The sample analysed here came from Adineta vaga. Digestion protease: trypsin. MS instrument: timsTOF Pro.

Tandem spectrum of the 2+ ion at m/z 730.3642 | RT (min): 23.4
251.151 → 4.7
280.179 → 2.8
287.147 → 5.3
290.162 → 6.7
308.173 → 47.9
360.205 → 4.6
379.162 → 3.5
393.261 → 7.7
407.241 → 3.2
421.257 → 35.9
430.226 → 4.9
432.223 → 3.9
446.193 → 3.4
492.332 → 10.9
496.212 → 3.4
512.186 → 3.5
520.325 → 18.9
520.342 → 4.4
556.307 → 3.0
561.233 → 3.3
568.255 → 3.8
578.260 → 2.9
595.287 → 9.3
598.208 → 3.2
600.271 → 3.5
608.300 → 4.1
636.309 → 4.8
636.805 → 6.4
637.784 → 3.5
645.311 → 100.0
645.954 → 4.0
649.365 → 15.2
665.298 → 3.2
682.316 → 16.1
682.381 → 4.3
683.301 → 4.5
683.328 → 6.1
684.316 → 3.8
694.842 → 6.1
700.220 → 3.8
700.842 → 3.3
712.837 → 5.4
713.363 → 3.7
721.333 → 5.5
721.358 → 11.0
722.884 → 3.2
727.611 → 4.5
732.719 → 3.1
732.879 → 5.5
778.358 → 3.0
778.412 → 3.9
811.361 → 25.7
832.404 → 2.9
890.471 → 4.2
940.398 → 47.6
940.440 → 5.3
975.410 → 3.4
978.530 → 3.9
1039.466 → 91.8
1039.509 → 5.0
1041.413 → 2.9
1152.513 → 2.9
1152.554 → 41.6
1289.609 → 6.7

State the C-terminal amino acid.
R = arginine.

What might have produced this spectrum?
AVHIVEESYQER
Confidence: firm

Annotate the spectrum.
y10++: 645.311
y8: 1039.466
b3: 308.173
y7: 940.398
y9: 1152.554
b4: 421.257
y6: 811.361
b5: 520.325
y5: 682.316
b6: 649.365
parent-H2O++: 721.358
a5: 492.332
y4: 595.287
a4: 393.261
y10: 1289.609
b3-H2O: 290.162
y10-NH3++: 636.805
y11++: 694.842
y10-H2O++: 636.309
int. HI: 251.151
b7: 778.412
y3: 432.223
int. SYQ: 379.162
y5-NH3: 665.298
y4-NH3: 578.260
a3: 280.179

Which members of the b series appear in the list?
b3, b4, b5, b6 and b7.

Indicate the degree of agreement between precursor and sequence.
By calculation the m/z is 730.3624, which means an error of +2.4 ppm.